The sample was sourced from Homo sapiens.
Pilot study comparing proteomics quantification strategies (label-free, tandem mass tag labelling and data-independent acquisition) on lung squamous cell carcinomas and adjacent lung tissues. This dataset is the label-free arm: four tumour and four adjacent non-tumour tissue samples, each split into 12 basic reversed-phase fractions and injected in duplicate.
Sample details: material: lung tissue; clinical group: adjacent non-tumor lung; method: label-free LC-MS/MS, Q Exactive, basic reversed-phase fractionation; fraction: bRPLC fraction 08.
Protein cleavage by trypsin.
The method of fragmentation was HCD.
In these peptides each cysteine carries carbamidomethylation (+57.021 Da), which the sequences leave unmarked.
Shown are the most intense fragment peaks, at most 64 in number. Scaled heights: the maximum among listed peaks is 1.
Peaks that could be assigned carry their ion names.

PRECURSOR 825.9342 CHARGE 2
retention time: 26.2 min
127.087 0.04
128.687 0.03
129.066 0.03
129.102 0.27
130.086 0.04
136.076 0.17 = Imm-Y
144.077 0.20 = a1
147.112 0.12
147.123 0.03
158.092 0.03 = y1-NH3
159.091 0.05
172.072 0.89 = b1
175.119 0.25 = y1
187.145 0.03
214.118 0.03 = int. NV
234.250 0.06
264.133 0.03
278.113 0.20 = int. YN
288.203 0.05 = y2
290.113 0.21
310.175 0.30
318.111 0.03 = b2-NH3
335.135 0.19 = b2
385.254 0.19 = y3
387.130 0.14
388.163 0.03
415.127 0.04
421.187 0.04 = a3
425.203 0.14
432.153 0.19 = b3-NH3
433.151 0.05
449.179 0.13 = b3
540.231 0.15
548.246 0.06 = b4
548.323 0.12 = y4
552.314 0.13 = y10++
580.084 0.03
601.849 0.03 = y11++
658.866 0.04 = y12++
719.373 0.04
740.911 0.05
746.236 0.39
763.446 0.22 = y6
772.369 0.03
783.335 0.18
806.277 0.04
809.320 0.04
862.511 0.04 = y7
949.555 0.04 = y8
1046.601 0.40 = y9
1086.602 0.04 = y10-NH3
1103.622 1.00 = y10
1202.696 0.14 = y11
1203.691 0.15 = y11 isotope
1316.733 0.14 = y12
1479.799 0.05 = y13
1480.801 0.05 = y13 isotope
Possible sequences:
- (+43.01)-QYNVGPSVSKYPLR	99%
Elemental formula: C74H115N21O22
Monoisotopic mass: 1649.8526 Da
Share of listed intensity explained: 67%
Observed mass: 1649.854 Da